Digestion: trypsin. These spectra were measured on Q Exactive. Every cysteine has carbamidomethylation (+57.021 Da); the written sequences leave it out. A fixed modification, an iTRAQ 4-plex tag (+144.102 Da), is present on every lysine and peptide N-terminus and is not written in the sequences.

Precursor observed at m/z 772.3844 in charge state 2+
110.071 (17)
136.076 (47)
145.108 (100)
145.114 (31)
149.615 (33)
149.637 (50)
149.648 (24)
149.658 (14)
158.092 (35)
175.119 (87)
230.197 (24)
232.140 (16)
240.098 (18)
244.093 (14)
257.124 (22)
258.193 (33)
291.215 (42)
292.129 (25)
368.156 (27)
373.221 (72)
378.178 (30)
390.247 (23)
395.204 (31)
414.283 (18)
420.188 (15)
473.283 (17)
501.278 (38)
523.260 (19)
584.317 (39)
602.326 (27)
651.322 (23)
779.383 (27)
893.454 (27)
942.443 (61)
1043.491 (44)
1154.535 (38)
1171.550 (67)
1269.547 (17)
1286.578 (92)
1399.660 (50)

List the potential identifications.
IN[+0.9840]QTYQQQYGR
Probability correct: 0.99

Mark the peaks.
tag ion (145.108) | y10+ (1286.578) | y1+ (175.119) | b2+ (373.221) | y9+ (1171.550) | y7+ (942.443) | immonium Y (136.076) | y8+ (1043.491) | b4-H2O+ (584.317) | b3+ (501.278) | y1-NH3+ (158.092) | b1+ (258.193) | y3+ (395.204) | y3-NH3+ (378.178) | b4+ (602.326) | b6+ (893.454) | y6+ (779.383) | int(YQ) (292.129) | a1+ (230.197) | y5+ (651.322) | int(QQ) (257.124) | y4+ (523.260) | y10-NH3+ (1269.547) | a3+ (473.283) | y2+ (232.140) | int(YQQ) (420.188) | int(N[+0.9840]Q) (244.093)

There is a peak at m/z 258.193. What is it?
At m/z 258.193 the ion is b1+, which denotes the first residue (I), charge 1+.

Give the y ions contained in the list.
y1, y2, y3, y4, y5, y6, y7, y8, y9 and y10.

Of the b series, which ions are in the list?
b1, b2, b3, b4 and b6.

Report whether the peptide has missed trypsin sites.
No.